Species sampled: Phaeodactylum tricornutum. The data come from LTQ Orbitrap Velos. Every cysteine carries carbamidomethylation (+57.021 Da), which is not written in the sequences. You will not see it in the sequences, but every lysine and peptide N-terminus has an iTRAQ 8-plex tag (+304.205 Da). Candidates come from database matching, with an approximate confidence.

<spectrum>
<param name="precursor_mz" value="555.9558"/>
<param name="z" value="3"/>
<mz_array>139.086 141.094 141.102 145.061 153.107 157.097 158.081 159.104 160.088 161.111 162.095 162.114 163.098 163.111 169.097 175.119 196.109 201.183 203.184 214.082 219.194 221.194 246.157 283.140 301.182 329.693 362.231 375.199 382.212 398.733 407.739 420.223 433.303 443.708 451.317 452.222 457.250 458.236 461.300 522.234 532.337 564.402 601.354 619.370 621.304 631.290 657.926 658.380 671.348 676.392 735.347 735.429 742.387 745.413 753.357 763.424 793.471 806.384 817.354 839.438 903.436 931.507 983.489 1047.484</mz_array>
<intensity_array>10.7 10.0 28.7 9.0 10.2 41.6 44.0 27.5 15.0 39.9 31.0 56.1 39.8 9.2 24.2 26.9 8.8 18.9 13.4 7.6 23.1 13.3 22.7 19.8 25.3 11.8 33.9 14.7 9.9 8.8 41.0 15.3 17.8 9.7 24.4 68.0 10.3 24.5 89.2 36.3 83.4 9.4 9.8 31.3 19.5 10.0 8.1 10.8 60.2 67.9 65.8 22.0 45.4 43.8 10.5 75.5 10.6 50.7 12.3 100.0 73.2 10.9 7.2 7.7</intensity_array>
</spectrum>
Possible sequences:
#1 GVASGSPANVM(ox)EAR (almost certain)
Mods: oxidation on M11 | Formula: C61[13C]7H116N21[15N]O24S | Explained intensity: 67% | Backbone bonds with an ion: 13 of 13
What each peak is: int PA-CO (141.10), int SG (145.06), int PA (169.10), y_1 (175.12), y_2 (246.16), int PAN (283.14), b_1 (362.23), y_3 (375.20), int PANV (382.21), y_8-CH4SO^2 (420.22), a_2 (433.30), y_8-NH3^2 (443.71), y_8^2 (452.22), y_4-CH4SO (458.24), b_2 (461.30), y_4 (522.23), b_3 (532.34), b_4-H2O (601.35), b_4 (619.37), y_5 (621.30), b_5-H2O (658.38), y_6-CH4SO (671.35), b_5 (676.39), y_6 (735.35), a_6 (735.43), y_7-CH4SO (742.39), b_6-H2O (745.41), b_6 (763.42), y_7 (806.38), y_8-CH4SO (839.44), y_8 (903.44), b_8 (931.51), y_10-CH4SO (983.49), y_10 (1047.48)